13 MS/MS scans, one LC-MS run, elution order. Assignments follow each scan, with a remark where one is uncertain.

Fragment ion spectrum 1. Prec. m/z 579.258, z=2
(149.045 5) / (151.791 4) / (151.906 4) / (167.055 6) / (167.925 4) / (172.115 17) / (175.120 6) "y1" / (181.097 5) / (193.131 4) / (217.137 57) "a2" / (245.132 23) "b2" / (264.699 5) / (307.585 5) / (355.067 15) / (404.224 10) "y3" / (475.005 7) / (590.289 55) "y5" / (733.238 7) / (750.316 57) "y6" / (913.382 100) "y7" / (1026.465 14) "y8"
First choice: MLYC[Carbamidomethyl]GETQR
Reliability: 99%

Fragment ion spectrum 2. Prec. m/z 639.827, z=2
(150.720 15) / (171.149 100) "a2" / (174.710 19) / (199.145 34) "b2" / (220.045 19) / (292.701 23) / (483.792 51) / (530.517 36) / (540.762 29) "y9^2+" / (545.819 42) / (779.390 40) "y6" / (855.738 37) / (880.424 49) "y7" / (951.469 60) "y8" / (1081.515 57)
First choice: VVEATYQHFGK
Reliability: 90%

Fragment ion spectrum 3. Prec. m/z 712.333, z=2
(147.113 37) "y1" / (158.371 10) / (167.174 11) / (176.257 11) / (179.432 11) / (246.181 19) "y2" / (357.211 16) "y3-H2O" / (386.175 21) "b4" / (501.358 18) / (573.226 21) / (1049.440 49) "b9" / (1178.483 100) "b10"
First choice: GGRDQFSWDEVK
Reliability: 90%

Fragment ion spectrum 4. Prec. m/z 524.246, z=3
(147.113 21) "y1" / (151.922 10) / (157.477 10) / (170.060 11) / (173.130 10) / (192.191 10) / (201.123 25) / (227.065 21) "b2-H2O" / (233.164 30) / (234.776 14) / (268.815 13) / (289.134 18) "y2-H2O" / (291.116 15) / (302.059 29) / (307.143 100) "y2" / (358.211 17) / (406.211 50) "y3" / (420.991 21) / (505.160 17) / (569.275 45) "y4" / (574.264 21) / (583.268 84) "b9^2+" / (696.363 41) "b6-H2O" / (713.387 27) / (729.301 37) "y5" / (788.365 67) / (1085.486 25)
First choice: EDLKDIQC[Carbamidomethyl]YVC[Carbamidomethyl]K
Reliability: 99%

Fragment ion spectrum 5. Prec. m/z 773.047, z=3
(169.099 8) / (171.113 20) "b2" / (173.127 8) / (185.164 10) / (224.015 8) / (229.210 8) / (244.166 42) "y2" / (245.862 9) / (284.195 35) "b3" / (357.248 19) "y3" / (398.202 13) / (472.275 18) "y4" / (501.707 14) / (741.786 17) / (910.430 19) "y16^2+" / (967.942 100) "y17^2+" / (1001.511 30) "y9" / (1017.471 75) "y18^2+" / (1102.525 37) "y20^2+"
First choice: LGLVDDEDTKTEGETIEDLPK
Reliability: 90%

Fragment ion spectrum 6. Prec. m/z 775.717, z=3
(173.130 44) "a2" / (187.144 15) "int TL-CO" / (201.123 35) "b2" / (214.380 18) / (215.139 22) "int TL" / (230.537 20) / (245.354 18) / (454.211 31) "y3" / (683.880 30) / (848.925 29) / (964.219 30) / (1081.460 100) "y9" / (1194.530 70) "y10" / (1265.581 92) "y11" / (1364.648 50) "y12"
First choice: VTLTNTMSLVALSSC[Carbamidomethyl]GHVFC[Carbamidomethyl]K
Reliability: 90%

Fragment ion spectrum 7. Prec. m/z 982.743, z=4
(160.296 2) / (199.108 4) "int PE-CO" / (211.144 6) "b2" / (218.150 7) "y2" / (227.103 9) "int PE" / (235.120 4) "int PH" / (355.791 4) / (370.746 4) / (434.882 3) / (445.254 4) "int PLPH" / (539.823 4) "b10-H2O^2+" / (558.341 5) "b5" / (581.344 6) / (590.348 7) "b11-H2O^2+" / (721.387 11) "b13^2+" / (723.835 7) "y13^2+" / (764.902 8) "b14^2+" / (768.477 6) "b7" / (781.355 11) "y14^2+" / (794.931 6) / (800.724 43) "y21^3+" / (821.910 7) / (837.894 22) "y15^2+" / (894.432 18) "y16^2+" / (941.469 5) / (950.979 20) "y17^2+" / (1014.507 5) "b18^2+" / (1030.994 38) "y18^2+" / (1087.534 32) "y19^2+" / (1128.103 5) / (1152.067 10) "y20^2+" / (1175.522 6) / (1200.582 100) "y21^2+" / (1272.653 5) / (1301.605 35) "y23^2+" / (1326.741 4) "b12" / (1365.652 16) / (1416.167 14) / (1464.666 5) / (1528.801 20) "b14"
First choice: IPLPHPLINTTEDSPELC[Carbamidomethyl]LIIDDRPESGLTEEDAK
Reliability: 90%

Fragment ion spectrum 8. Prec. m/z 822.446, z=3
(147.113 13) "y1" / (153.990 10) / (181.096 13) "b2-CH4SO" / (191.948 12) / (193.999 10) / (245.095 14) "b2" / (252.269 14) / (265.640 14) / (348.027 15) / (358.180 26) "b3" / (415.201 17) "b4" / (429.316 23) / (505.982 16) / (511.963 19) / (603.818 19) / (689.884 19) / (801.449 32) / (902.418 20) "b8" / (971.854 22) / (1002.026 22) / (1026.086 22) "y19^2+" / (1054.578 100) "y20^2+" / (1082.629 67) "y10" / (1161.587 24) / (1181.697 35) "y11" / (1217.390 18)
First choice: M[Oxidation]PIGPEFNPATIVGALNRPEVVK
Reliability: 90%

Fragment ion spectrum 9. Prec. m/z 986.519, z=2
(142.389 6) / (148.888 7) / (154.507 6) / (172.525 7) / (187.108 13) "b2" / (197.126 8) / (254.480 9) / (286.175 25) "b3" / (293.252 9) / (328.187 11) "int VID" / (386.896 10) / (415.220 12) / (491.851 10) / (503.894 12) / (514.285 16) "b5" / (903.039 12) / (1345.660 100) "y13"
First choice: SVVIDLPMEVEIGLGGESK
Reliability: 60%

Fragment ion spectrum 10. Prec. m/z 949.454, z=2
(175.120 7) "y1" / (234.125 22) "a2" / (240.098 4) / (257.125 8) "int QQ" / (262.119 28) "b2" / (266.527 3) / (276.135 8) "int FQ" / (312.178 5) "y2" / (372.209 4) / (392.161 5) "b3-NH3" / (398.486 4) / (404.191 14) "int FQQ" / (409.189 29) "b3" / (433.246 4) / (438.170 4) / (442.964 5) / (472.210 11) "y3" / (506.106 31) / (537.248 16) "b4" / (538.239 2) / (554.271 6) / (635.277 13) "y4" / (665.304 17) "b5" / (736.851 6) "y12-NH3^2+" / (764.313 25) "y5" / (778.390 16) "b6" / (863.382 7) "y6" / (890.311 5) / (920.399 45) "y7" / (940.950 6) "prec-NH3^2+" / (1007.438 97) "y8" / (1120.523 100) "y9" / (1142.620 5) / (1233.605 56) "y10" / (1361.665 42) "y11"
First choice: NFFQQIISGVEYC[Carbamidomethyl]HR
Reliability: 99%

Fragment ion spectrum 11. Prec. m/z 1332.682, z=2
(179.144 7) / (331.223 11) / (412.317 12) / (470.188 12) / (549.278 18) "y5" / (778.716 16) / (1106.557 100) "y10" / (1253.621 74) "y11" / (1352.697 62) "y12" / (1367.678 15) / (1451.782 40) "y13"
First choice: LLSEAAENGSQLVVFPEAFIGGYPR
Reliability: 60%

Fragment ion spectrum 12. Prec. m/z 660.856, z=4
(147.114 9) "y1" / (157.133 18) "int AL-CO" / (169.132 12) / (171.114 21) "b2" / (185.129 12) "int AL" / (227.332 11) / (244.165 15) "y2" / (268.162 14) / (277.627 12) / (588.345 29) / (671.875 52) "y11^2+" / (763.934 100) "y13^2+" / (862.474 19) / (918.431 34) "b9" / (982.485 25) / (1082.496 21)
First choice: VALFNSDGNPVAILSDIEIYKHPK
Reliability: 90%

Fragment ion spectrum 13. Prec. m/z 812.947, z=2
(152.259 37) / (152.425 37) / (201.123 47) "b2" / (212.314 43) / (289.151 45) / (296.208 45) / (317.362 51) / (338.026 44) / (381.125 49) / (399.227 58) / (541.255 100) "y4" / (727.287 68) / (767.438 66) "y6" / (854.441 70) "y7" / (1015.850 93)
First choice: SLMLNIVSLLPHC[Carbamidomethyl]K
Reliability: 90%

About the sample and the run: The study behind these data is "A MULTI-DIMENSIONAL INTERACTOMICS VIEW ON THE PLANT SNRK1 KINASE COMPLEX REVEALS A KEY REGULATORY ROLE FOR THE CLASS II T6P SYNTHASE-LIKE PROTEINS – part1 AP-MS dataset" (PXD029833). The sample derives from Arabidopsis thaliana. Cleavage enzyme: trypsin.